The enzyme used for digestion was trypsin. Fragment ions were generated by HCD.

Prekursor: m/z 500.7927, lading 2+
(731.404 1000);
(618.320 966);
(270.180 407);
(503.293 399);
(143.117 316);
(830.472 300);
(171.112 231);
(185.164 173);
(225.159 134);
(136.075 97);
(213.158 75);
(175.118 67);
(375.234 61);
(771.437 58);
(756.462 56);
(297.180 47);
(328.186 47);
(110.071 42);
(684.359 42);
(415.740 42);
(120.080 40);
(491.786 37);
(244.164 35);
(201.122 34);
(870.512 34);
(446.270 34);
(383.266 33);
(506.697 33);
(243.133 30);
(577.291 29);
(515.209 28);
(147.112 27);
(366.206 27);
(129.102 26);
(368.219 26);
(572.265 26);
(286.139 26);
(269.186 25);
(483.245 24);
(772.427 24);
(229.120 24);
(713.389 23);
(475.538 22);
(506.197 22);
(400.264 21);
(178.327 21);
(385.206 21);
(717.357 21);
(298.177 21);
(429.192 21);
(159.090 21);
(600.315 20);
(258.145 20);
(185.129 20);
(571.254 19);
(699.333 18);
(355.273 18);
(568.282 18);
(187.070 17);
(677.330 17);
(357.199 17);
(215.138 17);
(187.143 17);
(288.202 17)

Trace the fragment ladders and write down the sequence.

In neutral form, the 2+ precursor at m/z 500.7927 has a mass of 999.571 Da.

y ladder, read from the C-terminal end, beginning with water plus a proton (19.018):
y1 175.118: +156.100 = R
y2 288.202: +113.084 = L/I
y3 375.234: +87.032 = S
y4 446.270: +71.036 = A
y5 503.293: +57.023 = G
y6 618.320: +115.027 = D
y7 731.404: +113.084 = L/I
y8 830.472: +99.068 = V
Interval from the last y ion to the full peptide (MH+): 170.11 = a gap consistent with A + V, or G + L/I

From a start of one proton (1.007), the b ions read from the N-terminal end:
b2 171.112: +170.105 = a gap consistent with A + V, or G + L/I
b3 270.180: +99.068 = V
b4 383.266: +113.086 = L/I
b 713.389: +330.123 = a gap of unknown composition
Delta mass, final b ion to full peptide (MH+ minus water): 269.18 = a gap consistent with L/I + R

The steps fix <170.105>VLDGASLR, where a mass stands for residues that they leave open. L is written for L/I.

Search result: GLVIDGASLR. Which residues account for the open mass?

- GL: calculated 170.106, observed 170.105
Calculated mass 999.571 Da; observed 999.571 Da.

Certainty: very high, 99%
Marked peaks: 143.117: a_2+, 171.112: b_2+, 175.118: y_1+, 185.164: int(LV-CO), 201.122: int(SL), 213.158: int(LV), 229.120: int(ID), 270.180: b_3+, 286.139: int(IDG), 288.202: y_2+, 328.186: int(VID), 355.273: a_4+, 357.199: y_7-H2O++, 366.206: y_7++, 375.234: y_3+, 383.266: b_4+, 385.206: int(VIDG), 415.740: y_8++, 446.270: y_4+, 491.786: precursor-H2O++, 503.293: y_5+, 600.315: y_6-H2O+, 618.320: y_6+, 713.389: b_8+, 731.404: y_7+, 830.472: y_8+